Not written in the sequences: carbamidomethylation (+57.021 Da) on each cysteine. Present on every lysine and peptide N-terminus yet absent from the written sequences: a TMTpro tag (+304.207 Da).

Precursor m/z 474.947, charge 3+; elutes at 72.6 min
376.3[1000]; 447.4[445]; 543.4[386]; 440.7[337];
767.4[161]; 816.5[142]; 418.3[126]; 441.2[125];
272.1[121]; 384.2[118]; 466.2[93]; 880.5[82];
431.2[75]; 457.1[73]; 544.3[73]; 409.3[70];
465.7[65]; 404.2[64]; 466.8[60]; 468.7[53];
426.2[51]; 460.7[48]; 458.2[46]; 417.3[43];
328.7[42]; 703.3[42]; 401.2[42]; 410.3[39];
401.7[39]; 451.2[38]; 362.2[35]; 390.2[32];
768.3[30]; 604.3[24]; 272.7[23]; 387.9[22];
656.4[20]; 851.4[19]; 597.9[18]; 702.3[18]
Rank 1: DIAYLPVTAR
Reliability: 0.90
Runners-up: none
PTMs: only the fixed ones | Calculated monoisotopic mass: 1421.8203 Da | Explained intensity: 32% | Backbone bonds with an ion: 3 of 9 | Protein match: NAD(P)-binding domain-containing protein (KY5_6352c, A0A291QHT2) | Organism: Streptomyces formicae | Observed mass: 1421.819 Da
Peak assignments:
mz,ion
272.1,y5^2
328.7,y6^2
384.2,b4^2
440.7,b5^2
543.4,y5
544.3,y5 isotope
604.3,b3
656.4,y6
767.4,b4
768.3,b4 isotope
880.5,b5

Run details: Organism of origin: Streptomyces formicae. Experimental condition: material: whole-cell biomass; medium: SFM agar; time: 5 days growth. Digest: trypsin. The spectra come from Orbitrap Eclipse, and fragmentation was by CID. MS2 resolution: low (0.5 m/z tolerance).